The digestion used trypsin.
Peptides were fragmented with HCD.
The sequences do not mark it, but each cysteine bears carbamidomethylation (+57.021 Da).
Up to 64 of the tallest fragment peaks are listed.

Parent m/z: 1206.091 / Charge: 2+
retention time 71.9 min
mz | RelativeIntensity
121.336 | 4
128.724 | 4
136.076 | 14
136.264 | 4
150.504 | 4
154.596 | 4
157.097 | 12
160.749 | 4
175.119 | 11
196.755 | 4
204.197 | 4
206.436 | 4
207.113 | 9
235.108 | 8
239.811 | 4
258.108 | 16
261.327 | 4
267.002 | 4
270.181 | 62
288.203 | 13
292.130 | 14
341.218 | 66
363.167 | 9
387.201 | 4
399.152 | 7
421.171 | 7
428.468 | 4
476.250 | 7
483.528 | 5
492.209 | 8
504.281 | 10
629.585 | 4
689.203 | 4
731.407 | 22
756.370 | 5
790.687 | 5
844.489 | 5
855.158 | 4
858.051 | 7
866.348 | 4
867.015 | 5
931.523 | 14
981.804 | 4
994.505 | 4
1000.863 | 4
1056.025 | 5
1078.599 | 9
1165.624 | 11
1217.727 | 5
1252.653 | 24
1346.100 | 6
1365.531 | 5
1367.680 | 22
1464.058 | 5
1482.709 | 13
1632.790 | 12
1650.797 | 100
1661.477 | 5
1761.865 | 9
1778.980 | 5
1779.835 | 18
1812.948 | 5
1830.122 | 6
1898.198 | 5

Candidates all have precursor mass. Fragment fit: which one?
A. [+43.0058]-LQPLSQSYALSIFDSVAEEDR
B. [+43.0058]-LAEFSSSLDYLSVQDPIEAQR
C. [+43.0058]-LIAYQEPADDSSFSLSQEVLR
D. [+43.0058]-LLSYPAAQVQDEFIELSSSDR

C
How many b and y ions match? 2 for A, 2 for B, 16 for C and 3 for D.

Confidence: almost certain
What each peak is:
- 1650.797: y_15
- 341.218: b_3
- 270.181: b_2
- 1252.653: y_11
- 1367.680: y_12
- 731.407: y_6
- 1779.835: y_16
- 258.108: internal-QE
- 931.523: y_8
- 136.076: immonium Y
- 292.130: internal-YQ
- 1482.709: y_13
- 288.203: y_2
- 1632.790: y_15-H2O
- 157.097: b_1
- 175.119: y_1
- 1165.624: y_10
- 504.281: b_4
- 207.113: internal-AY-CO
- 363.167: internal-AYQ
- 1078.599: y_9
- 235.108: internal-AY
- 492.209: internal-AYQE
- 421.171: internal-YQE
- 476.250: internal-IAYQ
- 399.152: internal-PADD
- 844.489: y_7